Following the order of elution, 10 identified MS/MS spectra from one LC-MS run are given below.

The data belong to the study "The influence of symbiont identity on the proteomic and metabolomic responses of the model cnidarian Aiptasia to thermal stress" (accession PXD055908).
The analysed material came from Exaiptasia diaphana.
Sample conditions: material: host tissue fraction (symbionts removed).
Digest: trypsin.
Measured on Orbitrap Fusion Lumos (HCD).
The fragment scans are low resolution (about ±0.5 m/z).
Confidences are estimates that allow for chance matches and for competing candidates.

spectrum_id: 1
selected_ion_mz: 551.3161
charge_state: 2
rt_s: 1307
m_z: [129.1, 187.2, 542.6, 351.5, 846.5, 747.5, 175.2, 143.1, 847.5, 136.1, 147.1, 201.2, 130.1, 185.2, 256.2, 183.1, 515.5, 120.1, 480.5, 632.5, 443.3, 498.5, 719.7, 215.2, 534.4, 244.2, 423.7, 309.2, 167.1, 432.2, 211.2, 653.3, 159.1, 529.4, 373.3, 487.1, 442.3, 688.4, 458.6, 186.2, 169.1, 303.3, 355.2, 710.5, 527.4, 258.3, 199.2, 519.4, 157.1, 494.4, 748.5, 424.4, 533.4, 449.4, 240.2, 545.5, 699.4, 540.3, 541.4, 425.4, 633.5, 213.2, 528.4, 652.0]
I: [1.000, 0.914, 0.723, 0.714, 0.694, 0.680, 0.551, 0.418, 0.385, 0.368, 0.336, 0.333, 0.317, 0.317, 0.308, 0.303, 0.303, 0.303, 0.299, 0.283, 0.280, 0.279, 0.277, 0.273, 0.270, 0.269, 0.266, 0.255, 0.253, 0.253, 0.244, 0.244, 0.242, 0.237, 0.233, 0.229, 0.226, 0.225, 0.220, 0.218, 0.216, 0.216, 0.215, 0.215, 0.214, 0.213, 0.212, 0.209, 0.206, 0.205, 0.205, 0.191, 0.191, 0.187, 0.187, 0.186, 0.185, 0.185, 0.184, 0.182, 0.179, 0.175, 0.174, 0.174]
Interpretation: AAIVDSIEKR (99%)
Matched peaks: {"143.1": "b2", "175.2": "y1", "256.2": "b3", "303.3": "y2", "355.2": "b4", "432.2": "y3", "442.3": "a5", "480.5": "y8++", "527.4": "y4-H2O", "529.4": "a6", "542.6": "parent-H2O++", "545.5": "y4", "632.5": "y5", "747.5": "y6", "748.5": "y6 isotope", "846.5": "y7", "847.5": "y7 isotope"}

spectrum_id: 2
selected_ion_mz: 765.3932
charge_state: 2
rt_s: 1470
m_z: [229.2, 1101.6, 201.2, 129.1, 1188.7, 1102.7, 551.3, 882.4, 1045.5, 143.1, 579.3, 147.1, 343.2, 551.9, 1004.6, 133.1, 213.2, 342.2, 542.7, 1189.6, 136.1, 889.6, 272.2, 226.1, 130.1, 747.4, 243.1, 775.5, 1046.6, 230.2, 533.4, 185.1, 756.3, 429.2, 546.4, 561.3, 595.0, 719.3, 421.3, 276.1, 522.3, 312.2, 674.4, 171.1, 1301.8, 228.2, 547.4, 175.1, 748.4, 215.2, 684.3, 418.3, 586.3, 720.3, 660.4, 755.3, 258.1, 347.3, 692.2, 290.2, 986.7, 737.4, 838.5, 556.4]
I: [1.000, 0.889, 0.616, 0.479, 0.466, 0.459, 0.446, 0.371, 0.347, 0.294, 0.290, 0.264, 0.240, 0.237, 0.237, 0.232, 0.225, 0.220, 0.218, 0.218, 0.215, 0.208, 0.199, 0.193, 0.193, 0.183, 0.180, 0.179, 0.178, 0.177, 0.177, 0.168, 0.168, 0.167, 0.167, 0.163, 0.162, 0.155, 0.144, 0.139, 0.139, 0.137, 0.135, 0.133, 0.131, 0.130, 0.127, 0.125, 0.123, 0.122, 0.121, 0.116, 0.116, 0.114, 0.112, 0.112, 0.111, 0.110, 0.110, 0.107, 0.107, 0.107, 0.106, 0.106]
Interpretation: VEISPDNTQQATVK (99%)
Matched peaks: {"129.1": "y1-H2O", "147.1": "y1", "201.2": "a2", "228.2": "y2-H2O", "229.2": "b2", "342.2": "b3", "347.3": "y3", "418.3": "y4", "429.2": "b4", "546.4": "y5", "551.3": "y10++", "595.0": "y11++", "674.4": "y6", "737.4": "b7-H2O", "755.3": "b7", "756.3": "parent-H2O++", "775.5": "y7", "838.5": "b8-H2O", "889.6": "y8", "1004.6": "y9", "1101.6": "y10", "1102.7": "y10 isotope", "1188.7": "y11", "1189.6": "y11 isotope", "1301.8": "y12"}

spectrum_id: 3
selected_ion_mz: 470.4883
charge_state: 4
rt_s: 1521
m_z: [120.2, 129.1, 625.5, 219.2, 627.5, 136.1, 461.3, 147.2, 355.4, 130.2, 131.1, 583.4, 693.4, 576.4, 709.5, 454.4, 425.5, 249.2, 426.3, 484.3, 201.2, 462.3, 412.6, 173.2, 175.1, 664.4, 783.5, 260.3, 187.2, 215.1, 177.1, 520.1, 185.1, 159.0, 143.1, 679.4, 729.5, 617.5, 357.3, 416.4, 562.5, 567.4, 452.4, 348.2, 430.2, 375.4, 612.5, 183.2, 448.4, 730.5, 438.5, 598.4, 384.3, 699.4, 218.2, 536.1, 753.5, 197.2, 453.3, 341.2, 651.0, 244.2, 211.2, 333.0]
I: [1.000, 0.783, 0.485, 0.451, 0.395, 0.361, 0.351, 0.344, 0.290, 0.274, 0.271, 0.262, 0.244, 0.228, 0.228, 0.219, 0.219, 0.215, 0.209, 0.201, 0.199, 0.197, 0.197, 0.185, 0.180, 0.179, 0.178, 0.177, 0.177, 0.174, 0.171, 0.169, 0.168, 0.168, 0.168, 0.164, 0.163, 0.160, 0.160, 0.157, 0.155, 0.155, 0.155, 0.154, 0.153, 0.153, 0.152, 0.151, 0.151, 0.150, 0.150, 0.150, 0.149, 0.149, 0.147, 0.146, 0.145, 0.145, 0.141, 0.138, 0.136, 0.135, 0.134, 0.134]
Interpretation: FVASSHDEVGPGIVHEAK (98%)
Matched peaks: {"120.2": "F immonium", "129.1": "y1-H2O", "147.2": "y1", "218.2": "y2", "219.2": "a2", "454.4": "y9++", "484.3": "y4", "583.4": "y5", "625.5": "y12++", "753.5": "y7"}

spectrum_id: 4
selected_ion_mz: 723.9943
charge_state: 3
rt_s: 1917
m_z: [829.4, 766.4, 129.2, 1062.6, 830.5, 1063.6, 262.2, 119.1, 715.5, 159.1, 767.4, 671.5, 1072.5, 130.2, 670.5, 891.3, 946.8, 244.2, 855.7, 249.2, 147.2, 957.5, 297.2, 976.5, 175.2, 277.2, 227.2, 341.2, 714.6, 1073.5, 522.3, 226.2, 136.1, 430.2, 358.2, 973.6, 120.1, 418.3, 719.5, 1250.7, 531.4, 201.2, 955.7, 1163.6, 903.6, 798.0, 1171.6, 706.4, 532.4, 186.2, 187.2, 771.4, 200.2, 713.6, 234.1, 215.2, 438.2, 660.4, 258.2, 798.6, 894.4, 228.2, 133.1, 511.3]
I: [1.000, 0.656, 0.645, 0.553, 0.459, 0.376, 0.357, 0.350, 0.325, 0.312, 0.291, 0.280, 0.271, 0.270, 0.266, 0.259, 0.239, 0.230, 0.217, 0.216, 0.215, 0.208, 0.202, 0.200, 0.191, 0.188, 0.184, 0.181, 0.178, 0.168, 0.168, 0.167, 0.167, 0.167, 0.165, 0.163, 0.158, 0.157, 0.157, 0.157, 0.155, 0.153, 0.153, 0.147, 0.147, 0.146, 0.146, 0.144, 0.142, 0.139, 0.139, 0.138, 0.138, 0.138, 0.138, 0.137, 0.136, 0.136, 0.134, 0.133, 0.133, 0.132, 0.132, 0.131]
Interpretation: TC[Carbamidomethyl]QADGTWSTPAKPFSC[Carbamidomethyl]QK (99%)
Matched peaks: {"129.2": "y1-H2O", "147.2": "y1", "159.1": "W immonium", "234.1": "a2", "244.2": "b2-H2O", "258.2": "y2-NH3", "262.2": "b2", "522.3": "y4", "766.4": "y6", "767.4": "y6 isotope", "798.0": "y14++", "855.7": "y15++", "891.3": "y16++", "894.4": "y7", "1062.6": "y9", "1063.6": "y9 isotope", "1163.6": "y10", "1250.7": "y11"}

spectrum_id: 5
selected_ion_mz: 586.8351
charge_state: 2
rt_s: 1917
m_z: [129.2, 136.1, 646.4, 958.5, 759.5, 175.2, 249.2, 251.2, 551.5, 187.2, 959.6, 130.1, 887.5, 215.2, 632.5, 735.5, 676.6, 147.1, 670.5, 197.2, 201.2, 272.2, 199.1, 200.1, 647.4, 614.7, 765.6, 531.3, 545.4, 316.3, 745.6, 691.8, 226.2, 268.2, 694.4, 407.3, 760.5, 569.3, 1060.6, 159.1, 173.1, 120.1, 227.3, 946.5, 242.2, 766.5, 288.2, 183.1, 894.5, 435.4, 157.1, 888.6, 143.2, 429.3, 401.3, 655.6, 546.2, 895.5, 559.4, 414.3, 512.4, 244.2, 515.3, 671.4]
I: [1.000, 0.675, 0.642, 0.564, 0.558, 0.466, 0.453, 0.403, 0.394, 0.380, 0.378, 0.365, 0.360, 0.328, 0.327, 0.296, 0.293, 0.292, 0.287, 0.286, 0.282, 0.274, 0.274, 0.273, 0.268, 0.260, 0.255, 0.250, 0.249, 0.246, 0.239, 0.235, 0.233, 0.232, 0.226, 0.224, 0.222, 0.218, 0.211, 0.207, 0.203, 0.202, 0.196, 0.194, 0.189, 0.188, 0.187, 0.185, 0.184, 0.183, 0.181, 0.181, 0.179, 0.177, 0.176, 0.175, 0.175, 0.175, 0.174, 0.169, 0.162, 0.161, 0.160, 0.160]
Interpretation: LTAQITQIER (99%)
Matched peaks: {"157.1": "y1-H2O", "175.2": "y1", "187.2": "a2", "197.2": "b2-H2O", "215.2": "b2", "268.2": "b3-H2O", "414.3": "b4", "545.4": "y4", "646.4": "y5", "647.4": "y5 isotope", "759.5": "y6", "760.5": "y6 isotope", "887.5": "y7", "888.6": "y7 isotope", "958.5": "y8", "959.6": "y8 isotope"}

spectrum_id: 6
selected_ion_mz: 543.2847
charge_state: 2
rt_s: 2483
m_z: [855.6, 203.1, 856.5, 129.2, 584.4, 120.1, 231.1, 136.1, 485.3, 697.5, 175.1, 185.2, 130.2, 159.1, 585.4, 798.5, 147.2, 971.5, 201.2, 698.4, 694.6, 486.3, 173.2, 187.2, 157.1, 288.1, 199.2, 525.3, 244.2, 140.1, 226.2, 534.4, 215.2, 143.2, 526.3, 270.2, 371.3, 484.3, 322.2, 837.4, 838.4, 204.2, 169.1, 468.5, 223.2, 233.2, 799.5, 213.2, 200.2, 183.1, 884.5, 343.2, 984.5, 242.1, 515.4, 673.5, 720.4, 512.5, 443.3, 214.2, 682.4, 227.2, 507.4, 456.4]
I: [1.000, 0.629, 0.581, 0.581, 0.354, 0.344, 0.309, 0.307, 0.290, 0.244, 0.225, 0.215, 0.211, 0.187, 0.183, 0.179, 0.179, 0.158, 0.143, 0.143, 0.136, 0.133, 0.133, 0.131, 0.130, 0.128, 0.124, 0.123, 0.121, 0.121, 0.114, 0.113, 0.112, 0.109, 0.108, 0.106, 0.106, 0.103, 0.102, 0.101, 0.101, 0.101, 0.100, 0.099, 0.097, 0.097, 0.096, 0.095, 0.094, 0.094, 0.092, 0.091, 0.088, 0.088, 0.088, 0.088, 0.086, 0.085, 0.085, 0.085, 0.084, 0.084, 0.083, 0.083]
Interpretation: TEGTLVYFR (99%)
Matched peaks: {"120.1": "F immonium", "136.1": "Y immonium", "157.1": "y1-H2O", "175.1": "y1", "203.1": "a2", "213.2": "b2-H2O", "231.1": "b2", "270.2": "b3-H2O", "288.1": "b3", "322.2": "y2", "371.3": "b4-H2O", "484.3": "b5-H2O", "485.3": "y3", "534.4": "parent-H2O++", "584.4": "y4", "585.4": "y4 isotope", "697.5": "y5", "698.4": "y5 isotope", "798.5": "y6", "799.5": "y6 isotope", "855.6": "y7", "856.5": "y7 isotope", "984.5": "y8"}

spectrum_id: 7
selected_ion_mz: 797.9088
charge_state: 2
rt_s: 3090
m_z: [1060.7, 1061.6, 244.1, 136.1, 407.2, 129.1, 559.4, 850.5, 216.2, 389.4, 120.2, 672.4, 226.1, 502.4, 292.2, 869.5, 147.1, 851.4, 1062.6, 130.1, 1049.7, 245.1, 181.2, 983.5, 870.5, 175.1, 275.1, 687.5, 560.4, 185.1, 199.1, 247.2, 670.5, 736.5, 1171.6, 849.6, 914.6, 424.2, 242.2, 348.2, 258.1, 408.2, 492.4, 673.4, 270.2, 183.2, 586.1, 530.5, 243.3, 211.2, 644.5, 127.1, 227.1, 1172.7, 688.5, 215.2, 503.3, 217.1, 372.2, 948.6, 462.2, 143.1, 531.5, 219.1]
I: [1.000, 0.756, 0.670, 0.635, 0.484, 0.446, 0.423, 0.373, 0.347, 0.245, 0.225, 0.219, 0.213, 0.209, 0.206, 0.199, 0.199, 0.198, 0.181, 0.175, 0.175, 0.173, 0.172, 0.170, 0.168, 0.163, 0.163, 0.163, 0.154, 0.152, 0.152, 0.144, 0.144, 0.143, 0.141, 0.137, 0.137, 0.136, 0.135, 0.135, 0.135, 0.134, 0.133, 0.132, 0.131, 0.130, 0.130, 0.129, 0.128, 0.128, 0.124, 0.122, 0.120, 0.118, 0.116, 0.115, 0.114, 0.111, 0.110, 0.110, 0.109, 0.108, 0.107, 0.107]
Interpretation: NEYQPIYQGILEK (99%)
Matched peaks: {"129.1": "y1-H2O", "136.1": "Y immonium", "147.1": "y1", "216.2": "a2", "226.1": "b2-H2O", "244.1": "b2", "389.4": "y3", "407.2": "b3", "408.2": "b3 isotope", "502.4": "y4", "559.4": "y5", "560.4": "y5 isotope", "670.5": "y6-NH3", "687.5": "y6", "850.5": "y7", "851.4": "y7 isotope", "1060.7": "y9", "1061.6": "y9 isotope", "1171.6": "y10-NH3", "1172.7": "y10-NH3 isotope"}

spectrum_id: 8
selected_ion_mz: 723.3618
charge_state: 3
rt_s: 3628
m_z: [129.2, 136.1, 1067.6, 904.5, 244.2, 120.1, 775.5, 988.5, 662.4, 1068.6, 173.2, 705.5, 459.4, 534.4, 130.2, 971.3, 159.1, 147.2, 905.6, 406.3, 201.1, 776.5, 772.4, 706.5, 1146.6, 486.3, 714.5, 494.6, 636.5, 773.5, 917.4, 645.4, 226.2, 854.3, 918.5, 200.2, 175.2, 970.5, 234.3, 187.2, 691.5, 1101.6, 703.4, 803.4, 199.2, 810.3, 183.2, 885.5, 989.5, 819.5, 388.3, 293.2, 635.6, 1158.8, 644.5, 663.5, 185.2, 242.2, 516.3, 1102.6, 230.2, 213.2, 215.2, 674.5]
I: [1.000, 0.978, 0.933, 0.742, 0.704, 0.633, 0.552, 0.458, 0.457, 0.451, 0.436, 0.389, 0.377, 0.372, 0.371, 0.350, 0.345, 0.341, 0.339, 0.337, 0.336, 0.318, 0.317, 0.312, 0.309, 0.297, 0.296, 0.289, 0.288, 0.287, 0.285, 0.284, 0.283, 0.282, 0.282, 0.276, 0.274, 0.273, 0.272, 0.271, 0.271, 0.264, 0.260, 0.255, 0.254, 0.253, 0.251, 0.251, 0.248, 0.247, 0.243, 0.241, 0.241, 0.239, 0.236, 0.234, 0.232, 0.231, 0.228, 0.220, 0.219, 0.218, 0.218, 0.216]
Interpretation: SEKESLENALYELQQTASK (99%)
Matched peaks: {"129.2": "y1-H2O", "136.1": "Y immonium", "147.2": "y1", "173.2": "b3++", "199.2": "b2-H2O", "234.3": "y2", "388.3": "y4-H2O or y7++", "406.3": "y4", "459.4": "b8++", "516.3": "y5-H2O", "534.4": "y5 or y9++", "644.5": "y6-H2O", "645.4": "y6-NH3", "662.4": "y6", "663.5": "y6 isotope", "674.5": "b6 or y12-H2O++", "775.5": "y7", "776.5": "y7 isotope", "803.4": "b7", "904.5": "y8", "905.6": "y8 isotope", "917.4": "b8", "970.5": "b9-H2O", "988.5": "b9", "989.5": "b9 isotope", "1067.6": "y9", "1068.6": "y9 isotope", "1101.6": "b10", "1102.6": "b10 isotope"}

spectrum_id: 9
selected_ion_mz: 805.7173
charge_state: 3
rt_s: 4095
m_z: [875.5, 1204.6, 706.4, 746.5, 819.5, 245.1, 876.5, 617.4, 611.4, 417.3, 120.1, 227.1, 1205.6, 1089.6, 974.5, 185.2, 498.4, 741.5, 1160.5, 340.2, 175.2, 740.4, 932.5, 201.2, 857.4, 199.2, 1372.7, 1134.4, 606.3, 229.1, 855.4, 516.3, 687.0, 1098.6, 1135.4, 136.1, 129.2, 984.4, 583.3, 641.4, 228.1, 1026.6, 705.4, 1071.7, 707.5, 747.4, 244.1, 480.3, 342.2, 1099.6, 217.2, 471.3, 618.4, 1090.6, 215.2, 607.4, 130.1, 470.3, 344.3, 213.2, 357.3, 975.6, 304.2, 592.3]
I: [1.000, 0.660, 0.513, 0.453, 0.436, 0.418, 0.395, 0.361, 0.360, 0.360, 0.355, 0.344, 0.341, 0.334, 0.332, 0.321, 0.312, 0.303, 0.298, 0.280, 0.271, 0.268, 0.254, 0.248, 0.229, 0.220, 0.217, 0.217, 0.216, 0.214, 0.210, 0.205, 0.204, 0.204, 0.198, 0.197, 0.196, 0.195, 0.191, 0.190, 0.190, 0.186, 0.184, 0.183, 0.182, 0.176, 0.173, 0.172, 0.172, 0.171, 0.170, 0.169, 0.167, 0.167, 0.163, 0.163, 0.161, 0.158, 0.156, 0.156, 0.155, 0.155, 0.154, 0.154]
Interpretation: PEISAIEDENLDDVEETVLER (99%)
Matched peaks: {"175.2": "y1", "199.2": "a2", "227.1": "b2", "304.2": "y2", "340.2": "b3", "417.3": "y3", "470.3": "a5", "480.3": "b5-H2O", "498.4": "b5", "516.3": "y4", "606.3": "b11++", "611.4": "b6", "617.4": "y5", "618.4": "y5 isotope", "740.4": "b7", "746.5": "y6", "747.4": "y6 isotope", "855.4": "b8", "857.4": "y7-H2O", "875.5": "y7", "876.5": "y7 isotope", "974.5": "y8", "975.6": "y8 isotope", "984.4": "b9", "1071.7": "y9-H2O", "1089.6": "y9", "1090.6": "y9 isotope", "1098.6": "b10", "1099.6": "b10 isotope", "1204.6": "y10", "1205.6": "y10 isotope"}

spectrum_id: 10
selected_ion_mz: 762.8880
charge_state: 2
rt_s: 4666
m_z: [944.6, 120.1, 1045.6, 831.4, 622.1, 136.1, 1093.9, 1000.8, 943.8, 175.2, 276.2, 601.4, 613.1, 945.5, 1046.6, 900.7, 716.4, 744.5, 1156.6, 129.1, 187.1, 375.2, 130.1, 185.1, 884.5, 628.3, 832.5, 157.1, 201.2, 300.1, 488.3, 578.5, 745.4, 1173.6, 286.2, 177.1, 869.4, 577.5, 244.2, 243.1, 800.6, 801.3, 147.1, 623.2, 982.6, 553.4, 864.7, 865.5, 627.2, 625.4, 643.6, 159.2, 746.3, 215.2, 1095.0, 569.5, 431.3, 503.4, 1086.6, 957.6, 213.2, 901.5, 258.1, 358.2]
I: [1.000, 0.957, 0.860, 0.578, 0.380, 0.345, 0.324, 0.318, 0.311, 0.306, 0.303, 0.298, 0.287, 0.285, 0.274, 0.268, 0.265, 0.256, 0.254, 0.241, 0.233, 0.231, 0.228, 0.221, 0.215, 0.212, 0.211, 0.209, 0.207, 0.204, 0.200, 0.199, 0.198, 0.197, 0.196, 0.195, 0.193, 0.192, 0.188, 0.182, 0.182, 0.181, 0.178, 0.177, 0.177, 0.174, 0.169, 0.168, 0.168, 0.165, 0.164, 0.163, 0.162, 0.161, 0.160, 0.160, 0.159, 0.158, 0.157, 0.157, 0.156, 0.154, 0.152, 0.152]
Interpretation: GFFQTIDDILAER (99%)
Matched peaks: {"120.1": "F immonium", "157.1": "y1-H2O", "175.2": "y1", "177.1": "a2", "187.1": "b2-H2O", "286.2": "y2-H2O", "358.2": "y3-NH3", "375.2": "y3", "488.3": "y4", "553.4": "a5", "601.4": "y5", "716.4": "y6", "831.4": "y7", "832.5": "y7 isotope", "944.6": "y8", "945.5": "y8 isotope", "1045.6": "y9", "1046.6": "y9 isotope", "1156.6": "y10-NH3", "1173.6": "y10"}